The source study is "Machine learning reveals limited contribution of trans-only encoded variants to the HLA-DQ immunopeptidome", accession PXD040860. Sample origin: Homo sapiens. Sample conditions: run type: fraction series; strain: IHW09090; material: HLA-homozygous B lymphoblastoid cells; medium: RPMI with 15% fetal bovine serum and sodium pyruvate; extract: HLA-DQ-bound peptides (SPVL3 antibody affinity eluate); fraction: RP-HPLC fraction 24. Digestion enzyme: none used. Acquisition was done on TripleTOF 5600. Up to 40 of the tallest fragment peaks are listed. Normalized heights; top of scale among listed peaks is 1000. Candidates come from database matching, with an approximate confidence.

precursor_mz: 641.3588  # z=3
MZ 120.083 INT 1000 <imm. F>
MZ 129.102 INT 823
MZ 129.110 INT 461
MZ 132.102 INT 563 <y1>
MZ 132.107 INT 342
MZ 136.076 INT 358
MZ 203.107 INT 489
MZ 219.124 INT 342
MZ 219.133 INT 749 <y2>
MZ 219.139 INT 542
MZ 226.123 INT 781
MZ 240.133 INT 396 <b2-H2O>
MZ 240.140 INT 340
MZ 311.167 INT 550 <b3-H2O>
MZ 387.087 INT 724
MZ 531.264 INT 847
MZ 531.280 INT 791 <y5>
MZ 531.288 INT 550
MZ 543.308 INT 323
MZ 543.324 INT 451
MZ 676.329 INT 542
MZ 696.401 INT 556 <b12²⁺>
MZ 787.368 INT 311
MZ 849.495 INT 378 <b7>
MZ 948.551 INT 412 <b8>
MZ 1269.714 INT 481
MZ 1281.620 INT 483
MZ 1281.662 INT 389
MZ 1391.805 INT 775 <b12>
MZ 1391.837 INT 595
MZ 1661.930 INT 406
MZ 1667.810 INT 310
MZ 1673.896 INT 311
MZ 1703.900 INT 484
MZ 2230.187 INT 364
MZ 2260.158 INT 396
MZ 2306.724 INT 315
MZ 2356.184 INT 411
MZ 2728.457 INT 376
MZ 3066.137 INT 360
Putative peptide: EKAIFLFVDKTVPQSSL - fairly confident
Chemical formula: C90H144N20O26; Theoretical neutral mass: 1921.0561 Da; Intensity explained: 31%; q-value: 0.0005; From protein: Gamma-aminobutyric acid receptor-associated protein-like 2 (GABARAPL2, P60520); Location: 73-89; Species: Homo sapiens; Residues whose order the peaks leave open: E1-F7, D9-V12, P13-S15